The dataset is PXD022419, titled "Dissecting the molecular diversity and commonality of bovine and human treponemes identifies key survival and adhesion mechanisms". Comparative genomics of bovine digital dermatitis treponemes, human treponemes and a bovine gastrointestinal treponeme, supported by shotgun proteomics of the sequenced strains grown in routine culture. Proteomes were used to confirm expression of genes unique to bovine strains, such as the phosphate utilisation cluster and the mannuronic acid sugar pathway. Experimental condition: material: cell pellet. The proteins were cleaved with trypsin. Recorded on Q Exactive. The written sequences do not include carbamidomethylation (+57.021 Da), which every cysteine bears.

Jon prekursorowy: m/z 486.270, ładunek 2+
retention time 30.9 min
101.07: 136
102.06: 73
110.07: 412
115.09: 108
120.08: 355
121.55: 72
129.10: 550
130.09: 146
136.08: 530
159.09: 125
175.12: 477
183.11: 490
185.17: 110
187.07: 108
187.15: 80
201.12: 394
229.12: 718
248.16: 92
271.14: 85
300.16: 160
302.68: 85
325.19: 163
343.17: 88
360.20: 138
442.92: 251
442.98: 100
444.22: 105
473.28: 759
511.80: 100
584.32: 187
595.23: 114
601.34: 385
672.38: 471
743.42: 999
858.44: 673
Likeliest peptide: LDAAQLNAR
Confidence: 0.99
Modifications: none; Explained intensity: 59%; Bonds covered: 7 of 8; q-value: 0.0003; Protein match: Uncharacterized protein (HMPREF9195_00763, A0AA87TFE8)
Annotation: 743.42 (y7), 473.28 (y4), 229.12 (b2), 858.44 (y8), 175.12 (y1), 672.38 (y6), 201.12 (a2), 601.34 (y5), 584.32 (y5-NH3), 300.16 (b3), 360.20 (y3), 101.07 (Q immonium), 187.07 (internal-DA), 343.17 (y3-NH3), 271.14 (internal-AAQ)